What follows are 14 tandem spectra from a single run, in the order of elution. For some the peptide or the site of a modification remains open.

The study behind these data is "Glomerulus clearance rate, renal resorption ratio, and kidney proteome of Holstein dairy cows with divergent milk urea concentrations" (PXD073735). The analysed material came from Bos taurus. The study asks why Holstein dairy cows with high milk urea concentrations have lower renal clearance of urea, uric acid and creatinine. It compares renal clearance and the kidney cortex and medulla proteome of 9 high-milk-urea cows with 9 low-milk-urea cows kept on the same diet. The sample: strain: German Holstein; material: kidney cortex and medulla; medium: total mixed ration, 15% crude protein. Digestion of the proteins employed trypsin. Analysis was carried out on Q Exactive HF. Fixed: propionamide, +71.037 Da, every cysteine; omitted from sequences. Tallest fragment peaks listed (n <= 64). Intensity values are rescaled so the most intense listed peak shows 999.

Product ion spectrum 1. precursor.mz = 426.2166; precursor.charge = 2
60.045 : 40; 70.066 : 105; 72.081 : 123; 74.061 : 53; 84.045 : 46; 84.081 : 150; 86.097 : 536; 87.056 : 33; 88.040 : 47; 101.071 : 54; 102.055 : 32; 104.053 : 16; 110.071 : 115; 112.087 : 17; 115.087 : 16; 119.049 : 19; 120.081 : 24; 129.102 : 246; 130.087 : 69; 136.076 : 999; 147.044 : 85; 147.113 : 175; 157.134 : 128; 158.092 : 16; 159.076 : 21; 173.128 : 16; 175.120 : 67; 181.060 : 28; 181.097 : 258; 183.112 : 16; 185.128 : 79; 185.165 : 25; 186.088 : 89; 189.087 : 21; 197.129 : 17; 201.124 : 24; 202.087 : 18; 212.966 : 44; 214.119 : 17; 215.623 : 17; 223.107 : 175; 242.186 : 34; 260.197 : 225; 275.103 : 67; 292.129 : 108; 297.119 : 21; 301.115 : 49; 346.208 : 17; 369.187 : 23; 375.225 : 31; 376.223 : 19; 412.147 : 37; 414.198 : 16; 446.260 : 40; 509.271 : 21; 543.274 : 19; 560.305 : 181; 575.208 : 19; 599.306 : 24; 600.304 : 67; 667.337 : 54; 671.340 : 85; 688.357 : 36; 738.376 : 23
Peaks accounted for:
147.113  y1
260.197  y2
375.225  y3
446.260  y4
560.305  y5
688.357  y6
292.129  b2
129.102  y1-H2O
130.087  y1-NH3
242.186  y2-H2O
543.274  y5-NH3
671.340  y6-NH3
275.103  b2-NH3
575.208  b5-NH3
158.092  internal NA-CO
186.088  internal NA
301.115  internal NAD
414.198  internal NADL
84.045  immonium Q-NH3
84.081  immonium K-NH3
86.097  immonium L/I
87.056  immonium N
88.040  immonium D
101.071  immonium Q
136.076  immonium Y
Sequences that fit:
#1 YQNADLK, 99%

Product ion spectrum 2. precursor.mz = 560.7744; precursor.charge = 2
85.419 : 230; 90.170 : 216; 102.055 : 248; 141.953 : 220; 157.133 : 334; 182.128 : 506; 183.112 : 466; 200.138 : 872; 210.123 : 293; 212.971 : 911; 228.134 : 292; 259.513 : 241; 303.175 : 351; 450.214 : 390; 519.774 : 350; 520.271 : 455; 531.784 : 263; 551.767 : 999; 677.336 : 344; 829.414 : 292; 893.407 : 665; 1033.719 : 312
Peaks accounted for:
303.175  y2
450.214  y3
677.336  y5
893.407  y7
228.134  b2
829.414  y7-CH4SO
210.123  b2-H2O
200.138  a2
551.767  precursor-H2O²⁺
102.055  immonium E
Sequences that fit:
#1 QVSENLM(+15.99)QR, 99%

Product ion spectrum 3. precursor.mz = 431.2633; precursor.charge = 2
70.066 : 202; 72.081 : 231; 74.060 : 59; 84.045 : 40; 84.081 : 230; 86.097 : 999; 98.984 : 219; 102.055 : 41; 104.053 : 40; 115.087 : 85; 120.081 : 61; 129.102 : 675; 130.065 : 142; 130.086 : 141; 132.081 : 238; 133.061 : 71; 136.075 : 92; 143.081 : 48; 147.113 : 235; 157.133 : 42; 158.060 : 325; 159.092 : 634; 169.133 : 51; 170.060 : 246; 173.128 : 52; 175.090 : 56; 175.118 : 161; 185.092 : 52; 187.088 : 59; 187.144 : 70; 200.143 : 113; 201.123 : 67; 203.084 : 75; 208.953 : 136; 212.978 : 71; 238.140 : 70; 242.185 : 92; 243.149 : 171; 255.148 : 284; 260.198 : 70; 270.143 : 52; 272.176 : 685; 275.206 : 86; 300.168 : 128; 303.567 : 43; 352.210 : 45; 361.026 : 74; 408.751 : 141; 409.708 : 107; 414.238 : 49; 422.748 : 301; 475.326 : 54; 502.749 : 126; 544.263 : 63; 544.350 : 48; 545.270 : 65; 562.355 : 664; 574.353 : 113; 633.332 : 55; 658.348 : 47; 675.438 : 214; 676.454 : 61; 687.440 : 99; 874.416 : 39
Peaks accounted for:
147.113  y1
275.206  y2
475.326  y4
562.355  y5
675.438  y6
300.168  b2
129.102  y1-H2O
130.086  y1-NH3
544.350  y5-H2O
272.176  a2
422.748  precursor-NH3²⁺
173.128  internal LS-CO
201.123  internal LS
242.185  internal LK
84.081  immonium K-NH3
86.097  immonium L/I
159.092  immonium W
Sequences that fit:
#1 WLSSLKK, 98%

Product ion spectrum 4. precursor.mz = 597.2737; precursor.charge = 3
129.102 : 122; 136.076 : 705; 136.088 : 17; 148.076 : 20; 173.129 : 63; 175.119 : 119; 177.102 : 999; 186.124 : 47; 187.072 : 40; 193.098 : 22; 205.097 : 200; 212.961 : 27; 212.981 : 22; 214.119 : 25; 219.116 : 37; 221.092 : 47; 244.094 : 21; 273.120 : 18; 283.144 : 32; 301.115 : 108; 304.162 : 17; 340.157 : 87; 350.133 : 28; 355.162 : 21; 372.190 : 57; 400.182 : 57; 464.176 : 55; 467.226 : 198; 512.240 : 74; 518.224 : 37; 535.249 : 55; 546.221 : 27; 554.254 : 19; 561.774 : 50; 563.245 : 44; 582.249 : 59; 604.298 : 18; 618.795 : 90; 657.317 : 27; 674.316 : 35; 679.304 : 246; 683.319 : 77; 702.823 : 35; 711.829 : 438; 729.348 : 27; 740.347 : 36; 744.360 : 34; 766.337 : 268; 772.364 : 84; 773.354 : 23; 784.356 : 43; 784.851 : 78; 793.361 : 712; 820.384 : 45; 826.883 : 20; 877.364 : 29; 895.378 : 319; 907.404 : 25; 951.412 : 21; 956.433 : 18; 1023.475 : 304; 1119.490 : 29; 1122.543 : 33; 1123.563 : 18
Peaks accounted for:
175.119  y1
304.162  y2
467.226  y3
582.249  y4
679.304  y5
340.157  y5²⁺
766.337  y6
895.378  y7
1023.475  y8
512.240  y8²⁺
1122.543  y9
561.774  y9²⁺
618.795  y10²⁺
683.319  y11²⁺
711.829  y12²⁺
793.361  y13²⁺
205.097  b2
877.364  y7-H2O
674.316  y11-H2O²⁺
702.823  y12-H2O²⁺
784.356  y13-H2O²⁺
784.851  y13-NH3²⁺
177.102  a2
186.124  internal NV-CO
187.072  internal GE
193.098  internal YG-CO
214.119  internal NV
221.092  internal YG
244.094  internal EN
301.115  internal GEN
350.133  internal YGE
400.182  internal GENV
464.176  internal YGEN
136.076  immonium Y
Sequences that fit:
#1 GFYGENVKESPDYER, 99%

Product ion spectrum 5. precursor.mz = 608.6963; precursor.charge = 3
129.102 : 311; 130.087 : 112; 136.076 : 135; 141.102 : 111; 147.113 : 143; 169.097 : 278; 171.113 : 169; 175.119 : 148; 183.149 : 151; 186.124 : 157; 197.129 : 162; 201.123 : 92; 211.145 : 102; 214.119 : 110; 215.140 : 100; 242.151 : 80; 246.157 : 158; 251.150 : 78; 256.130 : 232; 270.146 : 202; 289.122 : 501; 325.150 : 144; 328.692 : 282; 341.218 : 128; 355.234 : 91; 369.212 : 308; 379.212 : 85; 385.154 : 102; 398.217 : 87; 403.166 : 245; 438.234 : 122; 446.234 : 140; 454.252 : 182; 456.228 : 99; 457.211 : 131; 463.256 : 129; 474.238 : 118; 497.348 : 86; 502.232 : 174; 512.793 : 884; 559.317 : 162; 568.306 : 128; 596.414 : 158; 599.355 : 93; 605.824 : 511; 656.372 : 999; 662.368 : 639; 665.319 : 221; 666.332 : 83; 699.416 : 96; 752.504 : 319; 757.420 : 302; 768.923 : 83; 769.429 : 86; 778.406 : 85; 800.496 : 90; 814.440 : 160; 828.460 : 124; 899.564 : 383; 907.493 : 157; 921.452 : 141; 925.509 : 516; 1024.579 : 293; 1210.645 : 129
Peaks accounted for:
175.119  y1
246.157  y2
446.234  y4
559.317  y5
656.372  y6
328.692  y6²⁺
757.420  y7
379.212  y7²⁺
828.460  y8
925.509  y9
463.256  y9²⁺
497.348  b5
596.414  b6
752.504  b8
899.564  b9
907.493  y9-H2O
454.252  y9-H2O²⁺
1210.645  y12-H2O
605.824  y12-H2O²⁺
141.102  b3-H2O²⁺
270.146  internal PAT
355.234  internal GVVV
Sequences that fit:
#1 KIGVVVVGFPATPLAEAR, 99%

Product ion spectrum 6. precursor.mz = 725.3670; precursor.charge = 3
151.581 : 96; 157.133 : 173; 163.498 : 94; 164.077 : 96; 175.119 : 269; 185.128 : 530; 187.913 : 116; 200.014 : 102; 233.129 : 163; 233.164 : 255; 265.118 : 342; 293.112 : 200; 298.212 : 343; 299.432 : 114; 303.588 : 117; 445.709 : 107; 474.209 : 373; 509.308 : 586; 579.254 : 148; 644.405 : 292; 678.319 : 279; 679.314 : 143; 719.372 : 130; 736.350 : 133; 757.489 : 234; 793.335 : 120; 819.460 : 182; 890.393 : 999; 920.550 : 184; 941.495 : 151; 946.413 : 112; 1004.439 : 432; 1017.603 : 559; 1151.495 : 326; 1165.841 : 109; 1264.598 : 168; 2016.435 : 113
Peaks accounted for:
175.119  y1
644.405  y5
757.489  y6
920.550  y7
1017.603  y8
509.308  y8²⁺
819.460  y13²⁺
941.495  y15²⁺
293.112  b2
579.254  b9²⁺
265.118  a2
719.372  precursor-H2O³⁺
Sequences that fit:
#1 YEEDKSYLEPYLKEVIR, 90%

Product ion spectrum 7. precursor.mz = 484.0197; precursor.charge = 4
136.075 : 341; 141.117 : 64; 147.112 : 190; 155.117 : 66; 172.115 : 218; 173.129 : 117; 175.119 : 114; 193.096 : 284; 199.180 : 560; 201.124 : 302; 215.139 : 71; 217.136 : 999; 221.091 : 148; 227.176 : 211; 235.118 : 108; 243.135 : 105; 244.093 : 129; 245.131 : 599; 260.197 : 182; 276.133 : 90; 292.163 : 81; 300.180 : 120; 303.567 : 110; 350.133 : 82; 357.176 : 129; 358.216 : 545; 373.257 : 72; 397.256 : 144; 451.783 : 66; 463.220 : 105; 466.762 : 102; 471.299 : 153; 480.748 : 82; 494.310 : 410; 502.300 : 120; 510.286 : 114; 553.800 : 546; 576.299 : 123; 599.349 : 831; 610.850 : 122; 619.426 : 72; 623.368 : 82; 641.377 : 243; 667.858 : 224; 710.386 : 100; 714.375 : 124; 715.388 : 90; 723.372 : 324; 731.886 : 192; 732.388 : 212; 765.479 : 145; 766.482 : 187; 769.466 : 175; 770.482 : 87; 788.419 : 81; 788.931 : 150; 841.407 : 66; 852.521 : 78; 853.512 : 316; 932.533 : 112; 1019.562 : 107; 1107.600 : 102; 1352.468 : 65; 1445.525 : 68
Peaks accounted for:
147.112  y1
260.197  y2
397.256  y3
494.310  y4
641.377  y5
769.466  y6
932.533  y7
1019.562  y8
510.286  y8²⁺
553.800  y9²⁺
667.858  y11²⁺
731.886  y12²⁺
788.419  y13²⁺
245.131  b2
358.216  b3
471.299  b4
599.349  b5
714.375  b6
723.372  y12-NH3²⁺
217.136  a2
173.129  internal LS-CO
199.180  internal LL-CO
201.124  internal LS
227.176  internal LL
235.118  internal PH
244.093  internal QD
292.163  internal YK
357.176  internal LQD
136.075  immonium Y
732.388  y12²⁺ isotope
Sequences that fit:
#1 MLLLQDLSSYKFPHLK, 99%

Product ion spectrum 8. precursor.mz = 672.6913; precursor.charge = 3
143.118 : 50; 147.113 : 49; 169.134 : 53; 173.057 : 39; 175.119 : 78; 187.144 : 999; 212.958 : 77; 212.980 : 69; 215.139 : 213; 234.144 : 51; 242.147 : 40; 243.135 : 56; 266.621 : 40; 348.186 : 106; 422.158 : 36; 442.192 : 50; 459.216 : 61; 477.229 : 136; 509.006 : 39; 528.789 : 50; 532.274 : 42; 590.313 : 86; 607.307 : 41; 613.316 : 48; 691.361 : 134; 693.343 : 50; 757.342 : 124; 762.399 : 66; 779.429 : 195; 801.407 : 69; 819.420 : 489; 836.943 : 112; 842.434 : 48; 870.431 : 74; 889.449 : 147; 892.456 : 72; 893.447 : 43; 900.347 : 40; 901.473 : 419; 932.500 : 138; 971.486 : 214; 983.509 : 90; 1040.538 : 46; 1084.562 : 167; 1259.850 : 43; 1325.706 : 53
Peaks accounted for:
147.113  y1
234.144  y2
348.186  y3
477.229  y4
590.313  y5
691.361  y6
762.399  y7
819.420  y8
932.500  y9
779.429  y14²⁺
836.943  y15²⁺
901.473  y16²⁺
215.139  b2
971.486  b8
1084.562  b9
1325.706  b12
459.216  y4-H2O
801.407  y8-H2O
892.456  y16-H2O²⁺
187.144  a2
242.147  internal QI
243.135  internal IE
Sequences that fit:
#1 TIEDLRDQILGATIENSK, 99%

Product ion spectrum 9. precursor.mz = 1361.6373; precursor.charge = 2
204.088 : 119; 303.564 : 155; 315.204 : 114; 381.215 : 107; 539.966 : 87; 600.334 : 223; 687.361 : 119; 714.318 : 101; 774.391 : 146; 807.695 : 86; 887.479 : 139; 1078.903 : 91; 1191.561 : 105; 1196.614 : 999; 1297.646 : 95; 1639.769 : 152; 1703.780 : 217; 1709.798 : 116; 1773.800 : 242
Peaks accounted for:
315.204  y3
600.334  y6
687.361  y7
774.391  y8
887.479  y9
1196.614  y12
1297.646  y13
1703.780  y17
1639.769  y17-CH4SO
Sequences that fit:
#1 LGVDQMDLFGDM(+15.99)STPPDLSSPTSPAK, 80%
#2 LGVDQM(+15.99)DLFGDMSTPPDLSSPTSPAK, 5%

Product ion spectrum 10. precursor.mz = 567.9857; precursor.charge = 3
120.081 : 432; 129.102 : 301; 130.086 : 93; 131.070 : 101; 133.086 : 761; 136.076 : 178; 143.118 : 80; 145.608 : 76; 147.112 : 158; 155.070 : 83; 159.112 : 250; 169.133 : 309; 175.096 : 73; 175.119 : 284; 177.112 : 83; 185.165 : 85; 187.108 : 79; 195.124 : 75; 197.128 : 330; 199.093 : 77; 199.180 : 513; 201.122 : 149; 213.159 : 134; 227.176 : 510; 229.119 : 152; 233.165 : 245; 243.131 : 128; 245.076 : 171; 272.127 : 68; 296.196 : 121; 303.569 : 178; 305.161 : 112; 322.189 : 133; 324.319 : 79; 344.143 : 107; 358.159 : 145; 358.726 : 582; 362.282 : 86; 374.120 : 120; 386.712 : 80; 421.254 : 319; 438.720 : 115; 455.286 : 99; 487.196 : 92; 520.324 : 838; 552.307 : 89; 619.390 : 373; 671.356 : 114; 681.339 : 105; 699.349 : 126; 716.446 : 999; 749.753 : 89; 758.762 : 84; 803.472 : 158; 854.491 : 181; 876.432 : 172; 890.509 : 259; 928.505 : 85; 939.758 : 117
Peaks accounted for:
175.119  y1
322.189  y2
421.254  y3
520.324  y4
619.390  y5
716.446  y6
358.726  y6²⁺
803.472  y7
890.509  y8
227.176  b2
455.286  b4
699.349  b6
305.161  y2-NH3
552.307  b5-H2O
681.339  b6-H2O
199.180  a2
671.356  a6
169.133  internal PV-CO
185.165  internal LV-CO
197.128  internal PV
201.122  internal LS
213.159  internal LV
229.119  internal VE
245.076  internal ED
296.196  internal PVV
344.143  internal VED
358.159  internal DEL
374.120  internal EDE
120.081  immonium F
Sequences that fit:
#1 ILVEDELSSPVVVFR, 99%

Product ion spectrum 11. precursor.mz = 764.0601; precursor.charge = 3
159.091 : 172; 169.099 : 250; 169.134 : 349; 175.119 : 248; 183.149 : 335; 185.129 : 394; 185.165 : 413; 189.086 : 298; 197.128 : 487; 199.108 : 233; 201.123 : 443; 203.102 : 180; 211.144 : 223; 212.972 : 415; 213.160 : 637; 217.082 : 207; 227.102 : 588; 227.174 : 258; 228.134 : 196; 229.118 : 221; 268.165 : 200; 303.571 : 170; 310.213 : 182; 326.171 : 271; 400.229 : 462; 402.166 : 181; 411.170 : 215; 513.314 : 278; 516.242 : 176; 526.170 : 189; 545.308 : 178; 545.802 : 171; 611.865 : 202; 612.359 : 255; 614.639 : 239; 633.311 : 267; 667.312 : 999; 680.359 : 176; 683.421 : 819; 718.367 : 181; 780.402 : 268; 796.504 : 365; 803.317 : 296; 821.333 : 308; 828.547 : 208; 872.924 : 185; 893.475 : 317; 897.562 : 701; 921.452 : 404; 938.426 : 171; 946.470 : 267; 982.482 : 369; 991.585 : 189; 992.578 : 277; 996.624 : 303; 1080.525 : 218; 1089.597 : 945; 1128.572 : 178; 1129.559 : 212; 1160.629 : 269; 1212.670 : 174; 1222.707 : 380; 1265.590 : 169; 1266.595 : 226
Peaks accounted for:
667.312  y5
780.402  y6
893.475  y7
1089.597  y9
545.308  y9²⁺
1160.629  y10
229.118  b2
821.333  b7
803.317  b7-H2O
201.123  a2
268.165  internal VAP
310.213  internal PLV
Sequences that fit:
#1 EVTDTQM(+15.99)PLVAPVILPEMYK, 90%

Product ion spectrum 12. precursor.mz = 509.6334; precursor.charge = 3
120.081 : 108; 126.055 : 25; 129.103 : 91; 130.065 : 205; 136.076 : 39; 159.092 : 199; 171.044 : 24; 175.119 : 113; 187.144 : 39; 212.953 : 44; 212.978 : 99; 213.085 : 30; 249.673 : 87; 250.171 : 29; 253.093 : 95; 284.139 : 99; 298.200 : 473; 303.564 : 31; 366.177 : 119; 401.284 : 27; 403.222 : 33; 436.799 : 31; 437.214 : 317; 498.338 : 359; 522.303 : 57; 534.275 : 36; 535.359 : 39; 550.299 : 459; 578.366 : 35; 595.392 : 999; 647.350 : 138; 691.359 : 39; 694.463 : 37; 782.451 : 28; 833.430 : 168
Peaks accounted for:
175.119  y1
401.284  y3
498.338  y4
249.673  y4²⁺
595.392  y5
298.200  y5²⁺
694.463  y6
253.093  b2
366.177  b3
437.214  b4
550.299  b5
647.350  b6
833.430  b7
578.366  y5-NH3
522.303  a5
284.139  internal PW
159.092  immonium W
Sequences that fit:
#1 DHLALPWVPPLLR, 99%

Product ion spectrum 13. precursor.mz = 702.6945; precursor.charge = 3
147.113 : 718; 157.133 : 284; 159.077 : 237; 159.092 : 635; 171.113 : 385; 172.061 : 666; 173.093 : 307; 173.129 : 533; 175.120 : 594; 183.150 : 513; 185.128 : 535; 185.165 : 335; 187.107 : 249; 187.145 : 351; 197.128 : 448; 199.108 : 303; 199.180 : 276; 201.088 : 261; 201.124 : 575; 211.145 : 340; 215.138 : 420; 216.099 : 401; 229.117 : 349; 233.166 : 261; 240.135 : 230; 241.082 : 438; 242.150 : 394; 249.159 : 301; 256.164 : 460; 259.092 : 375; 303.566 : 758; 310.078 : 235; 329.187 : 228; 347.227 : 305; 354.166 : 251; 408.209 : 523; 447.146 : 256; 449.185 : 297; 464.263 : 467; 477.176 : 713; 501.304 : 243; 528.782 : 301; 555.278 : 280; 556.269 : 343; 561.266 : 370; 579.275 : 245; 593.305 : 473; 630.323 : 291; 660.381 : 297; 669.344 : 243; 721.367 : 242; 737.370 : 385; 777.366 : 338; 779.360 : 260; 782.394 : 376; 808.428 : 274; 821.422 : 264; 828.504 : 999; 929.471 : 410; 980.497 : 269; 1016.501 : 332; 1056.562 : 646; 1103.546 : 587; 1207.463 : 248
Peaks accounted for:
147.113  y1
408.209  y4
555.278  y5
782.394  y7
929.471  y8
1016.501  y9
1103.546  y10
159.077  b2
216.099  b3
329.187  b4
579.275  b6
561.266  b6-H2O
Sequences that fit:
#1 TGGISYIPTLSSFNLFSSSK, 99%

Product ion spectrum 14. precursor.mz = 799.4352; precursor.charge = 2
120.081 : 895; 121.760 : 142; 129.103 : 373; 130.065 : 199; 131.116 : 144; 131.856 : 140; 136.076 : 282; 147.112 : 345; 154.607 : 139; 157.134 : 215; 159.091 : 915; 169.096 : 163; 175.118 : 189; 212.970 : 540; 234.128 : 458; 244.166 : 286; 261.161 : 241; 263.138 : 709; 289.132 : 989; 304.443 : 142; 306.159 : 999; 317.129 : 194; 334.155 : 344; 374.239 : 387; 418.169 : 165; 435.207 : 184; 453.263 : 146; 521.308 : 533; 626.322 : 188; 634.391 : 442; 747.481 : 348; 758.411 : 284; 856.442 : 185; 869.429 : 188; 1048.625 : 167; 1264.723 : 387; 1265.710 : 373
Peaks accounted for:
147.112  y1
261.161  y2
374.239  y3
521.308  y4
634.391  y5
747.481  y6
1048.625  y9
1264.723  y11
334.155  b2
435.207  b3
129.103  y1-H2O
306.159  a2
120.081  immonium F
159.091  immonium W
Sequences that fit:
#1 WFTDTSIILFLNK, 99%